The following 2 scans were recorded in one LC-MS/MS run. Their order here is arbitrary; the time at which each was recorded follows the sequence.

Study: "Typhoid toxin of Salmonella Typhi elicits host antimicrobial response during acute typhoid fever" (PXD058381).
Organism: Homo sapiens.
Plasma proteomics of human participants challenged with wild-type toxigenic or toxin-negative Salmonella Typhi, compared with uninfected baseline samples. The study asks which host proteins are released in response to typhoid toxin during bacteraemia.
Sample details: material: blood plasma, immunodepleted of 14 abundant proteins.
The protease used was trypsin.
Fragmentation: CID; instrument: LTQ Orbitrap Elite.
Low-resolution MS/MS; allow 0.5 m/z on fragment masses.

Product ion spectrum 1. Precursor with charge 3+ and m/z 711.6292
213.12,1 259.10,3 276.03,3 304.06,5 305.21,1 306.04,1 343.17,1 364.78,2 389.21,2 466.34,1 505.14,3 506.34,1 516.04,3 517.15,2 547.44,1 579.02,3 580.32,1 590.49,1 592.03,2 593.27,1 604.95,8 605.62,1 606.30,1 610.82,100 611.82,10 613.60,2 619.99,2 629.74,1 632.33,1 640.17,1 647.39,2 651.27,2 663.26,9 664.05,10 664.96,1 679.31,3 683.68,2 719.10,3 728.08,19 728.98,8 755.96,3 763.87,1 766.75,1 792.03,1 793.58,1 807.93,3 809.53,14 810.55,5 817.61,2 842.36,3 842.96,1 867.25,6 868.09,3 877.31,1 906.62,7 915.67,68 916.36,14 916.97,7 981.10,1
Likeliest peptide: C(pyrocam)C(cam)PDYESFC(cam)AEVKDNKK (90%)
Explained peaks: 276.03 (a2), 304.06 (b2), 516.04 (b4), 517.15 (b4 iso1), 610.82 (y15³⁺), 619.99 (y10²⁺), 663.26 (y11²⁺ or b16³⁺), 679.31 (b5), 728.08 (y12²⁺), 809.53 (y13²⁺), 842.36 (y7-H2O), 915.67 (y15²⁺)
tR = 54.0 min

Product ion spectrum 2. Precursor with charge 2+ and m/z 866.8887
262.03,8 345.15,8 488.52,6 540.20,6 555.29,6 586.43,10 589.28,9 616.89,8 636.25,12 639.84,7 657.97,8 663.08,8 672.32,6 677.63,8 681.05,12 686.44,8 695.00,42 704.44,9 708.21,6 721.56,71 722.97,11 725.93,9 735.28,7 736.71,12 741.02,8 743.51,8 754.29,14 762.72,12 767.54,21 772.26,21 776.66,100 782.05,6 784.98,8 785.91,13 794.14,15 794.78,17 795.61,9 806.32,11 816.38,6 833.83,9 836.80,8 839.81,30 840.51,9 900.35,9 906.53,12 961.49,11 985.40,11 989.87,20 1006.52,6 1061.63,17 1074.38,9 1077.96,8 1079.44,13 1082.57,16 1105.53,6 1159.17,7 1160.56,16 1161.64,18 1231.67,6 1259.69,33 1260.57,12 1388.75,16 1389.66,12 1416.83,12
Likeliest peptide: TKEEYGHSEVVEYY (99%)
Explained peaks: 345.15 (y2), 488.52 (b4), 555.29 (y4-H2O), 672.32 (y5), 695.00 (b12²⁺), 743.51 (y12-H2O²⁺), 776.66 (b13²⁺), 816.38 (y13²⁺), 1061.63 (b9), 1082.57 (y9), 1160.56 (b10), 1231.67 (a11), 1259.69 (b11), 1260.57 (b11 iso1), 1388.75 (b12), 1389.66 (b12 iso1)
tR = 36.7 min